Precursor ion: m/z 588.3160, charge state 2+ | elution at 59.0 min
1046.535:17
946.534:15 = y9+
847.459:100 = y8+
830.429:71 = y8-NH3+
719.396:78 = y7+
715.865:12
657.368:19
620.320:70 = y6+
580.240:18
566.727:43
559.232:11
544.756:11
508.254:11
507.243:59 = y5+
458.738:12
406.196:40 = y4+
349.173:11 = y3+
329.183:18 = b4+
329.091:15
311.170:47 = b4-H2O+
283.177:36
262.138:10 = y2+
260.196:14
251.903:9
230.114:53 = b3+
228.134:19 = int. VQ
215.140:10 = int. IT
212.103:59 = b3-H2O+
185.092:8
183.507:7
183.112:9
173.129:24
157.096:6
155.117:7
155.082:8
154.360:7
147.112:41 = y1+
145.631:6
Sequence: GATVQVITGSDK
Est. probability: 99%
Modifications: none
Molecular formula: C49H86N14O19
Precursor mass error: -1.6 ppm
Bond coverage: 9 of 11
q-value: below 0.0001
From protein: Large ribosomal subunit protein uL24 (rplX, Q6MPB7)
Observed mass: 1174.617 Da

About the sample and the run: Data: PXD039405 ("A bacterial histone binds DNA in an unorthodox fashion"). Sample details: organism: Bdellovibrio bacteriovorus; material: cells; extract: whole cell extract; method: Q Exactive, HCD, 120 min gradient. Digestion protease: trypsin. Fragmentation was carried out by HCD.